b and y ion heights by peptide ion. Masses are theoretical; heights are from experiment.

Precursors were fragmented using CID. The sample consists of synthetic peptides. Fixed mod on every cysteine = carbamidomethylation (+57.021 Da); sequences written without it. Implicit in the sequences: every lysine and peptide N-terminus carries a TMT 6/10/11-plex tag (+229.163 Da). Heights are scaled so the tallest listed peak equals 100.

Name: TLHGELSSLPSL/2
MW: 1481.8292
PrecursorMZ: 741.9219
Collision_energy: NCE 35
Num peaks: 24
219.134 1 y2+
316.187 53 y3+
429.271 5 y4+
440.758 15 b6++
444.302 3 b2+
484.274 12 b7++
516.303 2 y5+
520.275 4 y10++
527.790 13 b8++
576.817 3 y11++
581.361 7 b3+
584.332 14 b9++
603.335 5 y6+
632.859 9 b10++
638.382 3 b4+
676.375 21 b11++
716.419 2 y7+
767.425 7 b5+
880.509 11 b6+
902.483 2 y9+
967.541 7 b7+
1039.542 1 y10+
1054.573 10 b8+
1167.657 100 b9+

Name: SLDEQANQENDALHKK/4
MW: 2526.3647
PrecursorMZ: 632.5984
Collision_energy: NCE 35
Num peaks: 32
188.642 8 y1++
290.869 23 y3+++
317.202 8 b1+
352.243 15 y5+++
367.270 31 y2++
376.276 54 y1+
390.585 8 y6+++
428.599 38 y7+++
430.286 31 b2+
435.800 77 y3++
471.614 15 y8+++
492.342 38 y4++
514.300 15 y9+++
527.860 69 y5++
545.313 77 b3+
552.314 85 y10+++
575.993 69 y11+++
585.374 54 y6++
618.679 46 y12+++
642.395 100 y7++
661.693 15 y13+++
674.356 46 b4+
706.917 100 y8++
718.039 31 b15+++
733.534 8 y2+
770.946 38 y9++
802.414 77 b5+
827.967 69 y10++
863.486 23 y11++
870.593 38 y3+
873.452 54 b6+
987.494 23 b7+

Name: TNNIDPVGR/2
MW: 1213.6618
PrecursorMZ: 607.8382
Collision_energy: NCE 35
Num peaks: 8
428.262 91 y4+
559.304 1 b3+
672.388 2 b4+
770.416 3 y7+
787.415 100 b5+
884.468 1 b6+
983.536 1 b7+
1040.557 1 b8+

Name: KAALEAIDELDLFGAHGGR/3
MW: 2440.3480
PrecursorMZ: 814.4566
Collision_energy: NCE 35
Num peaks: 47
289.162 5 y3+
294.218 3 b1++
329.736 4 b2++
351.178 5 y7++
365.255 8 b3++
407.720 8 y8++
421.797 13 b4++
426.221 7 y4+
465.233 4 y9++
486.318 27 b5++
497.258 7 y5+
521.775 41 y10++
554.279 30 y6+
578.379 32 b7++
586.296 5 y11++
587.428 9 b1+
635.892 100 b8++
643.810 16 y12++
658.465 6 b2+
700.352 90 y13++
701.348 49 y7+
729.502 6 b3+
735.870 7 y14++
756.956 31 b10++
800.392 13 y15++
842.586 5 b4+
856.934 4 y16++
871.011 50 b12++
892.452 4 y17++
927.971 2 y18++
929.459 33 y9+
944.545 21 b13++
971.629 13 b5+
973.056 14 b14++
1008.575 16 b15++
1042.543 21 y10+
1077.104 6 b16++
1105.615 1 b17++
1134.125 6 b18++
1155.750 4 b7+
1171.585 11 y11+
1270.777 6 b8+
1286.612 16 y12+
1399.696 7 y13+
1470.734 5 y14+
1512.904 1 b10+
1627.931 2 b11+

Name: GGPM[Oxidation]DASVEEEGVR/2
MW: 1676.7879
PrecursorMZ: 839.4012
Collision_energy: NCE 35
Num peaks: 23
287.192 2 b1+
331.209 12 y3+
344.213 4 b2+
441.266 1 b3+
460.251 17 y4+
588.301 2 b4+
589.294 15 y5+
703.328 49 b5+
718.337 7 y6+
774.365 8 b6+
817.405 12 y7+
861.397 4 b7+
904.437 7 y8+
960.466 7 b8+
975.474 100 y9+
1089.508 13 b9+
1090.501 7 y10+
1218.551 10 b10+
1334.589 3 y12+
1347.594 13 b11+
1391.611 2 y13+
1404.615 1 b12+
1503.683 7 b13+

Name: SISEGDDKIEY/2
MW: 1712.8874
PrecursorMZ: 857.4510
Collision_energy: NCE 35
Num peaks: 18
317.202 7 b1+
430.286 7 b2+
517.318 5 b3+
642.811 1 y9++
645.851 21 b8++
646.361 21 b4+
702.393 24 b9++
703.382 16 b5+
766.914 100 b10++
781.466 54 y4+
818.409 40 b6+
896.493 31 y5+
933.436 54 b7+
1011.520 2 y6+
1068.541 18 y7+
1197.584 4 y8+
1284.616 15 y9+
1397.700 5 y10+

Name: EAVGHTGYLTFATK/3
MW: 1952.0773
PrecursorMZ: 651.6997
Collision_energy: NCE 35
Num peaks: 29
348.218 4 y4++
359.213 3 b1+
362.203 7 b5++
376.276 31 y1+
412.727 17 b6++
430.250 1 b2+
441.238 23 b7++
477.323 70 y2+
522.769 68 b8++
529.318 4 b3+
548.361 77 y3+
565.326 21 y8++
579.311 100 b9++
586.340 8 b4+
615.850 13 y9++
629.835 56 b10++
695.429 87 y4+
703.369 35 b11++
723.399 17 b5+
738.888 93 b12++
789.412 11 b13++
796.477 73 y5+
797.943 28 y13++
824.446 4 b6+
881.468 1 b7+
909.561 21 y6+
1044.531 3 b8+
1072.624 3 y7+
1129.646 4 y8+

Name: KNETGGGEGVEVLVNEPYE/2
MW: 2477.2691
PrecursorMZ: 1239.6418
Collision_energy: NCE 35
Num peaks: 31
408.177 8 y3+
537.219 1 y4+
587.428 3 b1+
644.849 7 b9++
651.262 2 y5+
694.383 9 b10++
701.471 3 b2+
750.330 6 y6+
758.904 44 b11++
808.438 37 b12++
830.514 5 b3+
863.415 3 y7+
864.980 63 b13++
914.514 36 b14++
931.561 4 b4+
962.483 7 y8+
971.536 37 b15++
988.583 3 b5+
1036.057 100 b16++
1045.604 4 b6+
1084.584 5 b17++
1091.526 1 y9+
1102.626 6 b7+
1166.115 16 b18++
1288.690 3 b9+
1387.758 13 b10+
1516.801 14 b11+
1615.869 20 b12+
1728.953 16 b13+
1828.022 19 b14+
1942.065 5 b15+